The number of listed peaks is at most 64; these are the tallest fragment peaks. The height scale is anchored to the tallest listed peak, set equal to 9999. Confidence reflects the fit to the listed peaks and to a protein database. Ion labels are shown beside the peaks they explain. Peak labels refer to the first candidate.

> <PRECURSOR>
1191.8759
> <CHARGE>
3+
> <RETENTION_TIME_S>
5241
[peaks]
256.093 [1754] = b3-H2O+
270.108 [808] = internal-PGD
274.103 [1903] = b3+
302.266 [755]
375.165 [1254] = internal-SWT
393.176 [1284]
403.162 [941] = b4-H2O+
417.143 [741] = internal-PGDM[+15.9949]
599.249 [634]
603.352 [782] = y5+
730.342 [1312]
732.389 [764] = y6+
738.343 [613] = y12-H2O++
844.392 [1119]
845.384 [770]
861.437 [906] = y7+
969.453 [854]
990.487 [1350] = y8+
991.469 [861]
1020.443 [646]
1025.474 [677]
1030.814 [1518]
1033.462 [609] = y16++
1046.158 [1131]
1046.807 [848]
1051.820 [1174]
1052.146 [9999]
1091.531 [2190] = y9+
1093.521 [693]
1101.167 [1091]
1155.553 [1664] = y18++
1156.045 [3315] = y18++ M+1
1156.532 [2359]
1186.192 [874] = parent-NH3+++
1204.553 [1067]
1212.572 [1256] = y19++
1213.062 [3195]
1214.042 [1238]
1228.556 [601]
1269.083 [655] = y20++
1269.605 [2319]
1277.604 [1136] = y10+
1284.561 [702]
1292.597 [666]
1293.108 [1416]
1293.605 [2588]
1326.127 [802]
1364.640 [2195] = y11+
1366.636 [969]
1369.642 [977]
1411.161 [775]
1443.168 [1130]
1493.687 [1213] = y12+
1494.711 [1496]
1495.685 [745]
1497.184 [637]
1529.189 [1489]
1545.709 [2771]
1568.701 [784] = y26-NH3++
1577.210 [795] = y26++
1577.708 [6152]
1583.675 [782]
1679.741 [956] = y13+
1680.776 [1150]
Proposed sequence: EGSFPGDM[+15.9949]SLINPFEKEWESWTEEEQATKR
Reliability: 99%
Mods: oxidation on M8
Molecular formula: C157H229N39O55S
Theoretical neutral mass: 3572.6042 Da
Mass error: +0.5 ppm
Explained intensity: 32%
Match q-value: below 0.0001
Source protein: Light harvesting complex protein (LHCP24, D7FIR0)
Position in protein: 152-181
Residues the ladder does not order: E1-S3, P5-L10, P13-F14, E15-E17, Q26-R30

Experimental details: The specimen is from Ectocarpus siliculosus. Conditions of this sample: strain: Ec32; material: histones from isolated nuclei; extract: acid-extracted histones, SDS-PAGE gel band, protease digest. The proteins underwent trypsin digestion. Fragmentation by HCD; spectra measured on Q Exactive HF-X.